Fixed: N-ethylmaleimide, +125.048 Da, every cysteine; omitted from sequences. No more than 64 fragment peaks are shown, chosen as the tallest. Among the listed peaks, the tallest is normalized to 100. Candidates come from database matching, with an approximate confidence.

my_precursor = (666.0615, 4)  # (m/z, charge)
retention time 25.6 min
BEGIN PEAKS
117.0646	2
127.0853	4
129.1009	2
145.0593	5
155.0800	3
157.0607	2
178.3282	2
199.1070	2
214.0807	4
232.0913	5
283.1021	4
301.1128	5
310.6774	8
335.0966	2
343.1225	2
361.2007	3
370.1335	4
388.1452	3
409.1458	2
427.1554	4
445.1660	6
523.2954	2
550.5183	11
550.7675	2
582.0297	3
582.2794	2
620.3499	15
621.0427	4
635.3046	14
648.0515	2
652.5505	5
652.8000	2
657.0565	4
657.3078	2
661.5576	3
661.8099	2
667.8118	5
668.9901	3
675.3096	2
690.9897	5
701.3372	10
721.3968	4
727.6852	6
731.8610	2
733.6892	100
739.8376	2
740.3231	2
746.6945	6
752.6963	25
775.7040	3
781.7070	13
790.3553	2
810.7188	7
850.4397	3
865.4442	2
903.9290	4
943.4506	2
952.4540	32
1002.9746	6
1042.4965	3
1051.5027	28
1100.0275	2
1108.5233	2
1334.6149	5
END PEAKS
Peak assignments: 523.30 = y4; 620.35 = y5 +P; 310.68 = y5++; 721.40 = y6 +T; 361.20 = y6++; 850.44 = y7 +E; 1108.52 = y9 +EE; 1334.61 = y11 +PE; 667.81 = y11++; 731.86 = y12++ +K; 903.93 = y15++ +SQE; 952.45 = y16++ +P; 635.30 = y16+++; 1002.97 = y17++ +T; 668.99 = y17+++; 1051.50 = y18++ +P; 701.34 = y18+++; 1100.03 = y19++ +P; 733.69 = y19+++; 752.70 = y20+++ +G; 781.71 = y21+++ +S; 810.72 = y22+++ +S; 145.06 = b2 +SG; 232.09 = b3 +S; 129.10 = y1-H2O; 943.45 = y16-H2O++; 1042.50 = y18-H2O++; 214.08 = b3-H2O; 301.11 = b4-H2O; 388.15 = b5-H2O; 445.17 = b6-H2O; 740.32 = b9-H2O; 117.06 = a2; 661.56 = p-H2O++++; 661.81 = p-NH3++++; 127.09 = int(GP-CO); 155.08 = int(GP); 199.11 = int(PT)
Putative peptide: SGSSSGPPTPSQEKPEEEETPGYRK
Estimated confidence: 0.99
PTMs: none | Elemental formula: C111H173N31O45 | Monoisotopic mass: 2660.2202 Da | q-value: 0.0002 | Precursor neutral mass: 2660.217 Da

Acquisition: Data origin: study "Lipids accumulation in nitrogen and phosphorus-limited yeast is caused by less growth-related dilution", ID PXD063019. The study's record names Yarrowia lipolytica and Rhodotorula toruloides. Sample details: strain: IFO0880; material: cells; method: label-free data-dependent acquisition, Orbitrap Fusion Lumos. The digestion used trypsin. Tandem mass spectra were obtained by HCD.